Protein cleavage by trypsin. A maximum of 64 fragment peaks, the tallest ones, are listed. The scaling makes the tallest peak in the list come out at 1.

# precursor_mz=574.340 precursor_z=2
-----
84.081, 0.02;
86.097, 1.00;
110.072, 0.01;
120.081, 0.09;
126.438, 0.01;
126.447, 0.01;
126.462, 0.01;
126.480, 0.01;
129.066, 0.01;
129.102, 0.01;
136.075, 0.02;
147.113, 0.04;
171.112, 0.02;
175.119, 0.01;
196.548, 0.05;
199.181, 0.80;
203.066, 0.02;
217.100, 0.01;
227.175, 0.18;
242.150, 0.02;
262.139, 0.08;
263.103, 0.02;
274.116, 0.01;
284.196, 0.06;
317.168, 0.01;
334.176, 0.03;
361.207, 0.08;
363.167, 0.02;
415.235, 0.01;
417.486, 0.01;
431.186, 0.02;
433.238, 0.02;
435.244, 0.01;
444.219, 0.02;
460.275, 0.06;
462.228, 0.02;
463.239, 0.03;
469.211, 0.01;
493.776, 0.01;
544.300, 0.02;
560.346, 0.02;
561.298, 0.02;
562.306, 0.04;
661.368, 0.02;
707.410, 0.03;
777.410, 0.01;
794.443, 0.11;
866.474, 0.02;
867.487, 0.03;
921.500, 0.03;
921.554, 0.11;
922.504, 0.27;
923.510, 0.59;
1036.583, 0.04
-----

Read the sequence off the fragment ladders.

With a charge of 2+, the precursor at m/z 574.340 amounts to 1146.665 Da as a neutral molecule.

Reading the y ions from the C-terminus, with water plus a proton (19.018) as the start:
y1 147.113: +128.095 = K
y2 262.139: +115.026 = D
y3 361.207: +99.068 = V
y4 460.275: +99.068 = V
y? 921.500: +461.225 = a gap that this step does not resolve
Gap from the last y ion to MH+: 226.17 = a mass that would fit L/I + L/I

Stepping through the b ions from the N-terminus, beginning from a proton (1.007):
b2 227.175: +226.168 = a mass that would fit L/I + L/I
b3 284.196: +57.021 = G

Between the cleavages of b 284.196 and y 460.275, by the precursor mass: 404.21 = a gap that this step does not resolve

What the steps support is (226.168 Da)G(404.21 Da)VVDK; they leave the rest open.

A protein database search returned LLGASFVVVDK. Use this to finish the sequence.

The gap of 226.168 is LL, calculated 226.168.
The gap of 404.21 is ASFV, calculated 404.206.
The peptide's calculated mass is 1146.665 Da.

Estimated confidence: 0.99
Annotated peaks: 86.097: Imm-L/I; 199.181: a2; 227.175: b2; 120.081: Imm-F; 361.207: y3; 262.139: y2; 284.196: b3; 460.275: y4; 147.113: y1; 334.176: SFV internal; 921.500: y9; 242.150: LGA internal; 363.167: GASF internal; 84.081: Imm-K-17; 171.112: LG internal; 129.102: y1-18; 129.066: GA internal